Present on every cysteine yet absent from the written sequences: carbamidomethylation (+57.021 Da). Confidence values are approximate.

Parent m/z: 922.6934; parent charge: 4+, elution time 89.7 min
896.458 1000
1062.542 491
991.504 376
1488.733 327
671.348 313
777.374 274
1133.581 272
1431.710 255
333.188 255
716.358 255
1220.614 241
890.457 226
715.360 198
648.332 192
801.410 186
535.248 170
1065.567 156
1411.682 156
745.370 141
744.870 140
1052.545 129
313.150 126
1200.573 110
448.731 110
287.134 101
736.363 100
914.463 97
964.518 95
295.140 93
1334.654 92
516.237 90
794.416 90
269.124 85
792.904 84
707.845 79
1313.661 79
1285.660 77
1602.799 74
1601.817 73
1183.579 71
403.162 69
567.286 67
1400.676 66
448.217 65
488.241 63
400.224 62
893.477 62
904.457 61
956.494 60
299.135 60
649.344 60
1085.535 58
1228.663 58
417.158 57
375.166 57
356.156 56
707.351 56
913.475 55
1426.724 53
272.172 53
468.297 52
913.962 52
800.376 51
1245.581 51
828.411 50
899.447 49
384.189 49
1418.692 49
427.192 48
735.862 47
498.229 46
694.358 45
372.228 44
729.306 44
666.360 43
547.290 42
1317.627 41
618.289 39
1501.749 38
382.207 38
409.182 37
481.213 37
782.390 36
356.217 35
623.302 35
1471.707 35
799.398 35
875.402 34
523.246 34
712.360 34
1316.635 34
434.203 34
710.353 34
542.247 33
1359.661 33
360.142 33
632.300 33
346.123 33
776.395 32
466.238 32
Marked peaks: 269.12 (b3-H2O), 272.17 (y2), 287.13 (b3), 295.14 (PSQ-H2O internal), 313.15 (PSQ internal), 360.14 (PMM internal), 382.21 (b4-H2O), 384.19 (APSQ internal), 400.22 (b4), 448.73 (y8²⁺), 547.29 (b5), 648.33 (b6), 671.35 (y6), 776.40 (b7), 782.39 (y7-NH3), 799.40 (y7), 896.46 (y8), 904.46 (b8), 1052.55 (y10), 1183.58 (y11), 1245.58 (b12-H2O), 1316.64 (b13-H2O), 1317.63 (b13-NH3), 1334.65 (b13), 1411.68 (y13)
First choice: TQGIFTQQGSQSASQGSTVAPSQPMMGVPQPSSQPR
ID confidence: 0.90
Runners-up: none
Mods: none
Molecular formula: C153H247N47O55S2
Monoisotopic mass: 3686.7417 Da
Backbone bonds with an ion: 14 of 35
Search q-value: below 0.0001
Protein's organism: Cupriavidus metallidurans
Measured neutral mass: 3686.744 Da
Probable co-eluting peptide: IEIGPNSAATLELSDGTR/2 at m/z 922.47, with 333.19 (y3), 356.22 (b3), 448.22 (y4), 535.25 (y5), 777.37 (y7), 890.46 (y8), 991.50 (y9), 1062.54 (y10), 1133.58 (y11), 1220.61 (y12), 1431.71 (y14), 1488.73 (y15), 1601.82 (y16)

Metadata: The sample was taken from Cupriavidus metallidurans CH34. Conditions of this sample: medium: Tris-buffered mineral salt medium with sodium gluconate. Protease used: trypsin. Instrument and fragmentation method: Orbitrap Exploris 480, HCD.